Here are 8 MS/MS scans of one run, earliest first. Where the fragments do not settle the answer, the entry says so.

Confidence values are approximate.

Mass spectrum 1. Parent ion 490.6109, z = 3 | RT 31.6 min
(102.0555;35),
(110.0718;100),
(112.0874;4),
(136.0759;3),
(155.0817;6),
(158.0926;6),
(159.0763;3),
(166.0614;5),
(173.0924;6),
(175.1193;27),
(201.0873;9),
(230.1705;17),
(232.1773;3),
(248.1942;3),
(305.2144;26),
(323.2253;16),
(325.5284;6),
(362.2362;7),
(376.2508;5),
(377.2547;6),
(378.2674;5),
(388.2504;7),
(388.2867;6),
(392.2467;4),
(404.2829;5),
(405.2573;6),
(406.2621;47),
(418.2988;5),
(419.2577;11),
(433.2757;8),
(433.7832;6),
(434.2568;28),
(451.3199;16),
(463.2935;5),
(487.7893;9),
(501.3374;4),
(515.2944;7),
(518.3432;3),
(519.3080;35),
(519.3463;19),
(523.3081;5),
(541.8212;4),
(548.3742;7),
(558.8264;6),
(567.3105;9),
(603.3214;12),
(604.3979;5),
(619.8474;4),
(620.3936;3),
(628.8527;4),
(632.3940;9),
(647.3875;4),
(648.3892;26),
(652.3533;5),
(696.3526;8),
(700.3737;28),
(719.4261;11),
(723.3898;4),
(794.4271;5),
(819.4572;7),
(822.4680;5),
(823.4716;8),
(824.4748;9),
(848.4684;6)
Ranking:
1) (tmtpro)-VDIHPGSVNAR as its M+1 isotope - 0.99
Share of listed intensity explained: 35% | Bonds covered: 6 of 10 | Precursor neutral mass: 1468.811 Da (M+1 peak) | Order not fixed by the main ion series: G6-A10
Assigned peaks:
ion	m/z
y1	175.12
y6	603.32
y7	700.37
b1	404.28
b2	519.31
b3	632.39
y1-NH3	158.09
a3	604.40
imm(H)	110.07
imm(R-NH3)	112.09
tag ion	305.21

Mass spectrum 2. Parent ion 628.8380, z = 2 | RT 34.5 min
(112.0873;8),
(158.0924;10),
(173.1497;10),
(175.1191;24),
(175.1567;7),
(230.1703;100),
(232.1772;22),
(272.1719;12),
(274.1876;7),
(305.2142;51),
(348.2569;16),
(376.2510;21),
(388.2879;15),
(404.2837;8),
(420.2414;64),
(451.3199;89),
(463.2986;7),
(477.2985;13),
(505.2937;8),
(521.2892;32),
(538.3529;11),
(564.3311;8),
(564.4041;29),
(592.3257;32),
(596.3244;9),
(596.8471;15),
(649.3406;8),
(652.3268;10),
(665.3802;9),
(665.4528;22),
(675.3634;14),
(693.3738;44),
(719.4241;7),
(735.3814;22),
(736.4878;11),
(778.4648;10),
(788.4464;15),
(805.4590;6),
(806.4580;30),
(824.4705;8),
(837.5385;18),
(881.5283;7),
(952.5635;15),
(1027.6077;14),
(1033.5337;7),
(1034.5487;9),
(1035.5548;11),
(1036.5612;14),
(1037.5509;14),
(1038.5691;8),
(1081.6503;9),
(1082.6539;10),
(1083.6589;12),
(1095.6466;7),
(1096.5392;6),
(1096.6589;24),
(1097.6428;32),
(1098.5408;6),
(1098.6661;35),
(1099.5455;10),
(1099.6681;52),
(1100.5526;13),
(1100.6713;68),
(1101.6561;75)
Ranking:
1) (tmtpro)-TDMITTGGR as its M+1 isotope - 0.35
Precursor neutral mass: 1255.661 Da (M+1 peak)
Assigned peaks:
ion	m/z
y1	175.12
y7	735.38
b2	521.29
b3	652.33
y1-NH3	158.09
imm(R-NH3)	112.09
tag ion	305.21

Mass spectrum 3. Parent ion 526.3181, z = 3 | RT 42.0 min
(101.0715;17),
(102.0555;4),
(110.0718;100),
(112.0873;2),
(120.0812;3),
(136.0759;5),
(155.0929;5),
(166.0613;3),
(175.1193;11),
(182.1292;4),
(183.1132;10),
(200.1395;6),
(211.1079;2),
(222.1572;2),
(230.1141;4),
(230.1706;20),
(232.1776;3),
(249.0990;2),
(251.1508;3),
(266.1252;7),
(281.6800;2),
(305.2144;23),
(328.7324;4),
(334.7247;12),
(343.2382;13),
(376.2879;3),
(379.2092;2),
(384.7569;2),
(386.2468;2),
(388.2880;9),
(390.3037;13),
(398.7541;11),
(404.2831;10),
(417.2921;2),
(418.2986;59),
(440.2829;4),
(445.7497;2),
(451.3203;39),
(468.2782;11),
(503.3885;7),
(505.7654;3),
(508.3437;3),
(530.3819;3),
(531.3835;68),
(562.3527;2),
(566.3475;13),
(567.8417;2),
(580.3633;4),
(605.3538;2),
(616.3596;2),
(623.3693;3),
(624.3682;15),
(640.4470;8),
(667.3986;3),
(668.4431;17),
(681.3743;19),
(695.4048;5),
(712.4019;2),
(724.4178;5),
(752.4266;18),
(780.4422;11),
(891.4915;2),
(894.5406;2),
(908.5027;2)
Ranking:
1) (tmtpro)-LIHQVDDK(tmtpro) as its M+1 isotope - 0.99
Share of listed intensity explained: 66% | Bonds covered: 7 of 7 | Precursor neutral mass: 1575.932 Da (M+1 peak) | Order not fixed by the main ion series: none
Assigned peaks:
ion	m/z
y1	451.32
y2	566.35
y3	681.37
y4	780.44
y5	908.50
b1	418.30
b2	531.38
b3	668.44
b3++	334.72
b4++	398.75
y5-H2O++	445.75
a1	390.30
a2	503.39
a3	640.45
internal-IH	251.15
internal-HQ	266.13
internal-IHQ	379.21
imm(Q)	101.07
imm(H)	110.07
tag ion	305.21

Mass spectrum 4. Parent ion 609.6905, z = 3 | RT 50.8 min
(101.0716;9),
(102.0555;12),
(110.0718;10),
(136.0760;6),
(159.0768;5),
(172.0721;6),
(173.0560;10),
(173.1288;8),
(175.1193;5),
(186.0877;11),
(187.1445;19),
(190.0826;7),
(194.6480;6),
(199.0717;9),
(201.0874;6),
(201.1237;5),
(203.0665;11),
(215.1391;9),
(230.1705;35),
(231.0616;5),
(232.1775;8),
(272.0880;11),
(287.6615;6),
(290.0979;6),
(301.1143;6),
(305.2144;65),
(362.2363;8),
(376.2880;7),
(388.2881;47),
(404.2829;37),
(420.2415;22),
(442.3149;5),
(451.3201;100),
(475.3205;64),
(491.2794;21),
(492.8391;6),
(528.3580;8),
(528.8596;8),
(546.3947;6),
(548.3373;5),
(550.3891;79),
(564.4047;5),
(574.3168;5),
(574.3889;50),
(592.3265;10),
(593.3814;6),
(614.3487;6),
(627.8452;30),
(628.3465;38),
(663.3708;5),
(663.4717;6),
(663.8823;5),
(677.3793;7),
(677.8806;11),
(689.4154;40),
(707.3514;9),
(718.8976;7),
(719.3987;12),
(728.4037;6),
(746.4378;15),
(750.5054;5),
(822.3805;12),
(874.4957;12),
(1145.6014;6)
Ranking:
1) (tmtpro)-VAVDGQSDSIVK(tmtpro) as its M+1 isotope - 0.99
Share of listed intensity explained: 55% | Bonds covered: 10 of 11 | Precursor neutral mass: 1826.050 Da (M+1 peak) | Order not fixed by the main ion series: S7-D8
Assigned peaks:
ion	m/z
y1	451.32
y2	550.39
y3	663.47
y4	750.51
b1	404.28
b2	475.32
b3	574.39
b4	689.42
b5	746.44
b6	874.50
a1	376.29
a3	546.39
internal-DG	173.06
internal-SI-CO	173.13
internal-GQ	186.09
internal-SI	201.12
internal-SD	203.07
internal-SDS-H2O	272.09
internal-SDS	290.10
internal-DGQ	301.11
imm(Q)	101.07
tag ion	305.21

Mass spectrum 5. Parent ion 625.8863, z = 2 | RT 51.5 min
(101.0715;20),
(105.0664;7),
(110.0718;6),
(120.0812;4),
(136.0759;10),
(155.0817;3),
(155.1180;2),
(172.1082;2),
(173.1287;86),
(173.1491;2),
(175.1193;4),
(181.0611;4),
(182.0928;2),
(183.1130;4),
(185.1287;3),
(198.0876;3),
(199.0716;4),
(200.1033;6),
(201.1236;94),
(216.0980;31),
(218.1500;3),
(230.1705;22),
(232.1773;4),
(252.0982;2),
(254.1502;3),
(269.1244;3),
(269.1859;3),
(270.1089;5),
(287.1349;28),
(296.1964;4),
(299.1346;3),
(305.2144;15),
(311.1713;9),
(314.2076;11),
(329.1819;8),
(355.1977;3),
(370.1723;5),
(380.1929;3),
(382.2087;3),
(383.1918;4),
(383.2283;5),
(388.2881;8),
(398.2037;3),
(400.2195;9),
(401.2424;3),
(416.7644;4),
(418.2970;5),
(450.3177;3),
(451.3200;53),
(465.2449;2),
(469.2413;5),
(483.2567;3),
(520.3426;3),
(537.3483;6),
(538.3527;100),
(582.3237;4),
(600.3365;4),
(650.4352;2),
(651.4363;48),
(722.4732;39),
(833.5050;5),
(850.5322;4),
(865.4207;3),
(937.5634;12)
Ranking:
1) TVISQALSK(tmtpro) - 0.99
Error: +1.1 ppm | Share of listed intensity explained: 80% | Bonds covered: 7 of 8 | Precursor neutral mass: 1249.758 Da | Order not fixed by the main ion series: T1-V2
Assigned peaks:
ion	m/z
y1	451.32
y2	538.35
y3	651.44
y4	722.47
y5	850.53
y6	937.56
b2	201.12
b3	314.21
b4	401.24
b6	600.34
y2-H2O	520.34
y5-NH3	833.51
y5-H2O++	416.76
b2-H2O	183.11
b3-H2O	296.20
b4-H2O	383.23
b6-H2O	582.32
a2	173.13
internal-QA-CO	172.11
internal-AL	185.13
internal-SQ-H2O	198.09
internal-QA	200.10
internal-SQ	216.10
internal-SQA-H2O	269.12
internal-SQA	287.13
internal-ISQ-H2O	311.17
internal-ISQ	329.18
internal-ISQA	400.22
imm(Q)	101.07
tag ion	305.21

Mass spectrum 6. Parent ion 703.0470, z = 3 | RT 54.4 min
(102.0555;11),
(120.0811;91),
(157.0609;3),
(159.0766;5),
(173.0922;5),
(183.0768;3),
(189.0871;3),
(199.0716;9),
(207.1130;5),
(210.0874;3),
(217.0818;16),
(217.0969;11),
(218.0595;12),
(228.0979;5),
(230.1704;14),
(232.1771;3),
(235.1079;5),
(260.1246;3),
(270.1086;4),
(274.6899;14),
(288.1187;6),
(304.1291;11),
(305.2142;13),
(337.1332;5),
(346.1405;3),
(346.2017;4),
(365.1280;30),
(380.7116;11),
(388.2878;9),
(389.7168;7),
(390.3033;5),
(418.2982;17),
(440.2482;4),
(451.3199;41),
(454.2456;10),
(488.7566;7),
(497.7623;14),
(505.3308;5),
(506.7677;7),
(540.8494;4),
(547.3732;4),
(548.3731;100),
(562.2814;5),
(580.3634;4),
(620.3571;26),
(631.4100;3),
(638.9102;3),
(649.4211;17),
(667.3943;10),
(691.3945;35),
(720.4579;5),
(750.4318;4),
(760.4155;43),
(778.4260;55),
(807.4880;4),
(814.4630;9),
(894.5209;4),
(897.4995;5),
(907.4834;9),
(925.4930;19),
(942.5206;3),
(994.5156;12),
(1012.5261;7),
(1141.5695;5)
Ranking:
1) (tmtpro)-ISDASFSEASSATPK(tmtpro) as its M+1 isotope - 0.99
Share of listed intensity explained: 75% | Bonds covered: 14 of 14 | Precursor neutral mass: 2106.119 Da (M+1 peak) | Order not fixed by the main ion series: none
Assigned peaks:
ion	m/z
y1	451.32
y2	548.37
y2++	274.69
y3	649.42
y4	720.46
y5	807.49
y6	894.52
b1	418.30
b2	505.33
b3	620.36
b4	691.39
b5	778.43
b6	925.49
b7	1012.53
b8	1141.57
y3-H2O	631.41
b5-H2O	760.42
b6-H2O	907.48
b7-H2O	994.52
a1	390.30
a5	750.43
a6	897.50
internal-AS	159.08
internal-AT	173.09
internal-SE-CO	189.09
internal-SE-H2O	199.07
internal-SF-CO	207.11
internal-SE	217.08
internal-SF-H2O	217.10
internal-SF	235.11
internal-SAT	260.12
internal-SEA-H2O	270.11
internal-SEA	288.12
imm(E)	102.06
imm(F)	120.08
tag ion	305.21

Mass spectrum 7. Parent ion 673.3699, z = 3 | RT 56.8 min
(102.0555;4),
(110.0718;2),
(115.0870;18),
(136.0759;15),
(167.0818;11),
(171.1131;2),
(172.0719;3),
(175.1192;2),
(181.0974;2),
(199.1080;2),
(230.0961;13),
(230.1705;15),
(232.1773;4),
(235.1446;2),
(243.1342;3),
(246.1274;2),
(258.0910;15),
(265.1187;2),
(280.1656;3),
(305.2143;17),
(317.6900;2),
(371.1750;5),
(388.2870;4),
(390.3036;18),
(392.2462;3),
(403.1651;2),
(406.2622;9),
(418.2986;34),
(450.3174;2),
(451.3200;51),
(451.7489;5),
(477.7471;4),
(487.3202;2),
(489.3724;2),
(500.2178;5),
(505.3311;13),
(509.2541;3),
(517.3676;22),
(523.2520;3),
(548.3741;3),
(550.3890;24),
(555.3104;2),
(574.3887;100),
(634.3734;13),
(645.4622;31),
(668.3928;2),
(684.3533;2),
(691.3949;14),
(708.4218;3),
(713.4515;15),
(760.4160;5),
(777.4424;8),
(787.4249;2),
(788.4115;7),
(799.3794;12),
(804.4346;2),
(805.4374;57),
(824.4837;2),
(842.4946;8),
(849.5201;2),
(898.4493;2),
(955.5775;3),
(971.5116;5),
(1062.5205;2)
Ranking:
1) (tmtpro)-TVEGNPC(cam)LEYVK(tmtpro) as its M+1 isotope - 0.99
Share of listed intensity explained: 43% | Bonds covered: 10 of 11 | Precursor neutral mass: 2017.088 Da (M+1 peak) | Order not fixed by the main ion series: P6-C7
Assigned peaks:
ion	m/z
y1	451.32
y2	550.39
y3	713.45
y4	842.49
y5	955.58
b1	406.26
b2	505.33
b3	634.37
b4	691.39
b5	805.44
b7	1062.52
y4-H2O	824.48
b2-H2O	487.32
b5-H2O	787.42
b5-NH3	788.41
a5	777.44
internal-PC(cam)L	371.18
internal-C(cam)LE	403.17
internal-PC(cam)LE	500.22
imm(E)	102.06
imm(Y)	136.08
tag ion	305.21

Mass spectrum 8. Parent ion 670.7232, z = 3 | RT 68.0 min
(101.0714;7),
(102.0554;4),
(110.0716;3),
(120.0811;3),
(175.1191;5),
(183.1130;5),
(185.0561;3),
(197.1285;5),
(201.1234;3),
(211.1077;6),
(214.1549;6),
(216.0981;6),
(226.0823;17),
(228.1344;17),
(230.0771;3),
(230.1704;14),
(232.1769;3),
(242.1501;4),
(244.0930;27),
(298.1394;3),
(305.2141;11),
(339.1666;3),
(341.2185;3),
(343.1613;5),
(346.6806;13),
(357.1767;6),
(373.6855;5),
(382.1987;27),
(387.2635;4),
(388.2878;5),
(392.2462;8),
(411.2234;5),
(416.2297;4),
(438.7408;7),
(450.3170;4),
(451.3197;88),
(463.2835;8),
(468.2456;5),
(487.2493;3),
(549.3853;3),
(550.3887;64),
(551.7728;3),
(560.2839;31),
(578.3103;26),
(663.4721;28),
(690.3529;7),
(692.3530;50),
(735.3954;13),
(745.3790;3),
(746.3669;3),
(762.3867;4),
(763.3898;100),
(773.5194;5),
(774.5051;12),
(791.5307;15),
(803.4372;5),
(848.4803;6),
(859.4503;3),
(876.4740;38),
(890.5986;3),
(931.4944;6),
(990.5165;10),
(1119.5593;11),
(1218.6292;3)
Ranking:
1) (tmtpro)-SADNALNEVQLVK(tmtpro) as its M+1 isotope - 0.99
Share of listed intensity explained: 76% | Bonds covered: 12 of 12 | Precursor neutral mass: 2009.148 Da (M+1 peak) | Order not fixed by the main ion series: none
Assigned peaks:
ion	m/z
y1	451.32
y2	550.39
y3	663.47
y4	791.53
y5	890.60
b1	392.25
b2	463.28
b3	578.31
b4	692.35
b5	763.39
b6	876.47
b7	990.52
b8	1119.56
b9	1218.63
y4-H2O	773.52
y4-NH3	774.51
b5-H2O	745.38
b5-NH3	746.37
b6-NH3	859.45
a5	735.40
a6	848.48
internal-QL-CO	214.15
internal-NE-CO	216.10
internal-NE-H2O	226.08
internal-LN	228.13
internal-DN	230.08
internal-QL	242.15
internal-NE	244.09
internal-LNE-H2O	339.17
internal-VQL	341.22
internal-NEV	343.16
internal-LNE	357.18
imm(Q)	101.07
imm(E)	102.06
tag ion	305.21

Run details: The sample derives from Arabidopsis thaliana. The study asks how autophagy contributes to acquired thermotolerance in Arabidopsis lacking the HSP70 co-chaperone FES1a. atg7 and atg7 fes1a seedlings were heat-acclimated, exposed to lethal heat stress and allowed to recover for 24 h, with unstressed seedlings as controls, in three biological replicates. Proteomes were compared by TMT quantitative proteomics. Experimental condition: material: seedlings; medium: MS solid medium. Peptides were generated by digestion with trypsin. Fragmentation was carried out by HCD, with Q Exactive HF as the instrument.